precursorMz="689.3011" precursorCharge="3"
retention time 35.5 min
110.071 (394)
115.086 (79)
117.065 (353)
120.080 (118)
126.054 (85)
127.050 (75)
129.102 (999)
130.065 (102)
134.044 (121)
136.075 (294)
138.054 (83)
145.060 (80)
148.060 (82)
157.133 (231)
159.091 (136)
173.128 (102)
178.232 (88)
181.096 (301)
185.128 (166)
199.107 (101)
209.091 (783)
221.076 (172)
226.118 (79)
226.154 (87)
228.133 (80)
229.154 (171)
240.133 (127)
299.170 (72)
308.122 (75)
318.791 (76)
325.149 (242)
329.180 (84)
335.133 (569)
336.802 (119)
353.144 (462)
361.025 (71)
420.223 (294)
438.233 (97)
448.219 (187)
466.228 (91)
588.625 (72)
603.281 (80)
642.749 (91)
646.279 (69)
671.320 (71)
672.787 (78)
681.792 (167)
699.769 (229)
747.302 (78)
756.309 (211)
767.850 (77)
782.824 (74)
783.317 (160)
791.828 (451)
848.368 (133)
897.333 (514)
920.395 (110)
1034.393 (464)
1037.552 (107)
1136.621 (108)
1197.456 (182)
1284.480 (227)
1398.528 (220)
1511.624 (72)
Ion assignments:
Imm-H: 110.071
int(GS-CO): 117.065
int(GS-H2O): 127.050
y1: 134.044
Imm-Y: 136.075
int(GS): 145.060
int(IA-CO): 157.133
int(IA): 185.128
a2: 199.107
b2-H2O: 209.091
y2: 221.076
int(LN): 228.133
int(ALN): 299.170
int(GSIA): 329.180
b4-H2O: 353.144
b5-H2O: 466.228
y11++: 642.749
y12++: 699.769
y13-H2O++: 747.302
y13++: 756.309
y14-H2O++: 782.824
y14-NH3++: 783.317
y14++: 791.828
y15++: 848.368
y8: 897.333
y17++: 920.395
y9: 1034.393
y10: 1197.456
y11: 1284.480
y12: 1398.528
y13: 1511.624
Proposed peptide: EPGSIALNSYHSRNCSESD (99%)
Mods: none; Monoisotopic mass: 2064.8807 Da; Mass error: +0.4 ppm; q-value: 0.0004; Source protein: Interferon gamma receptor 1 (IFNGR1, P15260); Location: 388-406; Stretches of unproven order: E1-P2, G3-S4, S12-E17

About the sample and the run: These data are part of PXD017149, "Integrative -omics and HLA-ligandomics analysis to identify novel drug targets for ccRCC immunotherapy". The biological source of the sample is Homo sapiens. Experimental condition: material: tumor tissue; clinical group: clear cell renal cell carcinoma; extract: HLA class II peptides (Tü39 and L243 immunoprecipitation). The workflow contained no protease digestion step. The mass spectrometer used was LTQ Orbitrap, with HCD as the fragmentation method.